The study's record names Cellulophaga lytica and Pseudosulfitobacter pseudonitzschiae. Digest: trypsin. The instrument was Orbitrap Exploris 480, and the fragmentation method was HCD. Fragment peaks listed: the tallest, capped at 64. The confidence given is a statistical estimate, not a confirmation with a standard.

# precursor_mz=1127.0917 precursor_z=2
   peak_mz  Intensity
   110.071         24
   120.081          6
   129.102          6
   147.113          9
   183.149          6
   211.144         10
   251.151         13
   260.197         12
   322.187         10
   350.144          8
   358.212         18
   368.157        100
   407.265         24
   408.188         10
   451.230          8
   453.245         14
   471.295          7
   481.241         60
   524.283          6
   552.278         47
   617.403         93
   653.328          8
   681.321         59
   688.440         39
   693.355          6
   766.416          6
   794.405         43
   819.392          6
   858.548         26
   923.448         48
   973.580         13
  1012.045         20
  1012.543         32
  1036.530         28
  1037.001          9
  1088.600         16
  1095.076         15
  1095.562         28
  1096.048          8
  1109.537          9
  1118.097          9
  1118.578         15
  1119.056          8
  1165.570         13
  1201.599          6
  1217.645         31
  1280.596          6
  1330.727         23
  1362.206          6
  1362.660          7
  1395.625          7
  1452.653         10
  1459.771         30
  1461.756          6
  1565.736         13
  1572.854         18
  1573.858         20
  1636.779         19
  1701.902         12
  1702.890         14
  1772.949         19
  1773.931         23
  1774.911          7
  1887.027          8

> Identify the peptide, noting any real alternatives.
TEHLAELEIEDDGIAPLFIK (0.99)

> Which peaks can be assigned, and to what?
y1 147.113 | y2 260.197 | y3 407.265 | y5 617.403 | y6 688.440 | y8 858.548 | y9 973.580 | y10 1088.600 | y11 1217.645 | y12 1330.727 | y13 1459.771 | y14 1572.854 | y15 1701.902 | y16 1772.949 | y18++ 1012.045 | b3 368.157 | b4 481.241 | b5 552.278 | b6 681.321 | b7 794.405 | b8 923.448 | b9 1036.530 | b10 1165.570 | b11 1280.596 | b12 1395.625 | b13 1452.653 | b14 1565.736 | b15 1636.779 | y1-H2O 129.102 | b3-H2O 350.144 | a4 453.245 | a5 524.283 | a6 653.328 | p-NH3++ 1118.578 | int(PL-CO) 183.149 | int(PL) 211.144 | int(HL) 251.151 | int(HLA) 322.187 | int(PLF) 358.212 | int(EHLA) 451.230 | int(PLFI) 471.295 | imm H 110.071 | imm F 120.081 | y18++ 13C 1012.543 | y14 13C 1573.858

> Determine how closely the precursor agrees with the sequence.
The deviation from the calculated m/z of 1127.0861 is +5.0 ppm.

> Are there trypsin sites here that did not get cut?
Zero.